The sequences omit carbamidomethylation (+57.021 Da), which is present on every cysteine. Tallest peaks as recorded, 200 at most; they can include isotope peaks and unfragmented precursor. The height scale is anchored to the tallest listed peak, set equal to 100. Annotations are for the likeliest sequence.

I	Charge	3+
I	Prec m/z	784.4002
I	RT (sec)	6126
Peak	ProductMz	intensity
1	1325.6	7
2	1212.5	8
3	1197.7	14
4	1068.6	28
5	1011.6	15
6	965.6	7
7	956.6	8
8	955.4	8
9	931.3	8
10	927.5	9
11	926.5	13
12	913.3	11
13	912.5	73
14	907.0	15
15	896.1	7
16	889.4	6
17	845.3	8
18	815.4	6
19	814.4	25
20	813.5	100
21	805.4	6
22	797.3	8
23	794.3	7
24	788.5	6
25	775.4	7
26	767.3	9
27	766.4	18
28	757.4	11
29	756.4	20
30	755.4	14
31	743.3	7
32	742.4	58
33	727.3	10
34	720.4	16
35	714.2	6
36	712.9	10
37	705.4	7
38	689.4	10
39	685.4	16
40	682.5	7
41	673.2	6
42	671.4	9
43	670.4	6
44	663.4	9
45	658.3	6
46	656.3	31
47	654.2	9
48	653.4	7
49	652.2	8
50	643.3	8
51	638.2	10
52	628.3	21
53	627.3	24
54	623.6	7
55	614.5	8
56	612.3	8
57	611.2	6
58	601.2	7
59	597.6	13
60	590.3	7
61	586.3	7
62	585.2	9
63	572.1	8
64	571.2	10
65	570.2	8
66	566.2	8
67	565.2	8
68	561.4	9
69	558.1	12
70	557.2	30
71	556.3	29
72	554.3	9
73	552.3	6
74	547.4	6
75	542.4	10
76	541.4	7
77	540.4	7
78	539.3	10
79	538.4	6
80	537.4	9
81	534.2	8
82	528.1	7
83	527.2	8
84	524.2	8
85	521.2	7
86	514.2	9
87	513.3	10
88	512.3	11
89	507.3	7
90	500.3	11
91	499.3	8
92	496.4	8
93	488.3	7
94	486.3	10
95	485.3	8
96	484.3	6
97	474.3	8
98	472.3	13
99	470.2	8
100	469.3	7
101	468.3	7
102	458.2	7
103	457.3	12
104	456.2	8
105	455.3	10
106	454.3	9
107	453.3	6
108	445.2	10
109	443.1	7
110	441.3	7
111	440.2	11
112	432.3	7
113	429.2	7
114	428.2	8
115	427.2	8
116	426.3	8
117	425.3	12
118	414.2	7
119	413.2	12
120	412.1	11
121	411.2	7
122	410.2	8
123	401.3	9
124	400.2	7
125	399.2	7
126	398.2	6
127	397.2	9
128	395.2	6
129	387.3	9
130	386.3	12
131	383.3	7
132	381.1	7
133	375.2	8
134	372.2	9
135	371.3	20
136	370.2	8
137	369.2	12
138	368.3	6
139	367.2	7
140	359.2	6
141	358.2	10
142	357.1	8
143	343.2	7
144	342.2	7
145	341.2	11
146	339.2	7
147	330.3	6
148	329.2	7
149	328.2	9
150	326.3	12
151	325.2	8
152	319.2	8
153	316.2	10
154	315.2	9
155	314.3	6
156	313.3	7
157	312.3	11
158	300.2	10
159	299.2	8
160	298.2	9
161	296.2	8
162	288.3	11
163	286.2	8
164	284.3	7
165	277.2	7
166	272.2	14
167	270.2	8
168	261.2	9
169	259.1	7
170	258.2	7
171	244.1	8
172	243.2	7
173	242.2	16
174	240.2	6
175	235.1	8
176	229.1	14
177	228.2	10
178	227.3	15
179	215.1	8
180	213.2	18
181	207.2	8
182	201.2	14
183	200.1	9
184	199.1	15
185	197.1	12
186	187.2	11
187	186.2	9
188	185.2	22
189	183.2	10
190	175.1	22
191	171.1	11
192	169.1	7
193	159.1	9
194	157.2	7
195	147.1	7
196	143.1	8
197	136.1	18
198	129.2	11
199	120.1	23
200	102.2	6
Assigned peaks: 175.1 [y(1)] | 926.5 [y(7)] | 720.4 [y(12)²⁺] | 227.3 [b(2)] | 326.3 [b(3)] | 455.3 [b(4)] | 512.3 [b(5)] | 627.3 [b(6)] | 742.4 [b(7)] | 912.5 [b(9)] | 157.2 [y(1)-H2O] | 272.2 [y(2)-H2O] | 813.5 [y(6) or b(8)] | 743.3 [b(7)+i] | 913.3 [b(9)+i] | 927.5 [y(7)+i]
Peptide: LIVEGDDAVAEVLTLW(+31.99)PHADR
Reliability: likely, 70%
Alternative assignments: none of these (unlikely, 30%)

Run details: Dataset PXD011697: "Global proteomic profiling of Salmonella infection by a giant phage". organism=Salmonella phage SPN3US. Sample details: material: cells; medium: M9CA medium with glucose. The protease used was trypsin. Data acquired on Orbitrap Fusion Lumos. Fragment m/z values are accurate only to about 0.5.